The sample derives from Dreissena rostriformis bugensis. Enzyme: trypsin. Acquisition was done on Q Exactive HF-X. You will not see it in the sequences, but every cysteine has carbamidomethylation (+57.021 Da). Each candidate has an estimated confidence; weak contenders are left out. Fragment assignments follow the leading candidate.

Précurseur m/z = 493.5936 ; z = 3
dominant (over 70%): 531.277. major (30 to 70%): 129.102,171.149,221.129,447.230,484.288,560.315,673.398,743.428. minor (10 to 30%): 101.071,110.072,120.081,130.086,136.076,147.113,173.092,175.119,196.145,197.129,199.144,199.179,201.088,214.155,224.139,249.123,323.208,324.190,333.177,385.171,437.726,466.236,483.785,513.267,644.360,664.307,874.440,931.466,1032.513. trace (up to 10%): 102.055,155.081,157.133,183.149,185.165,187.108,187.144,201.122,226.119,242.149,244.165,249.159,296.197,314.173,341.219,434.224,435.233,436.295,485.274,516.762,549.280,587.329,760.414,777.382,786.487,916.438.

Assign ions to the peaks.
120.081 imm(F); 129.102 y1-H2O; 130.086 y1-NH3; 147.113 y1; 171.149 a2; 199.144 b2; 435.233 y3; 437.726 y7++; 466.236 y8++; 516.762 y9++; 549.280 y4; 664.307 y5; 874.440 y7; 931.466 y8; 1032.513 y9

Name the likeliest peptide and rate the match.
VVTFTGPLDNCKK - 99%

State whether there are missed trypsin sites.
Yes, 1; the enzyme did not cut after K12.

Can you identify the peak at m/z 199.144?
It is b2 at m/z 199.144: the first 2 residues (VV), charge 1+.

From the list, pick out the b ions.
b2.

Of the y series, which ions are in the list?
y1, y3, y4, y5, y7, y8 and y9.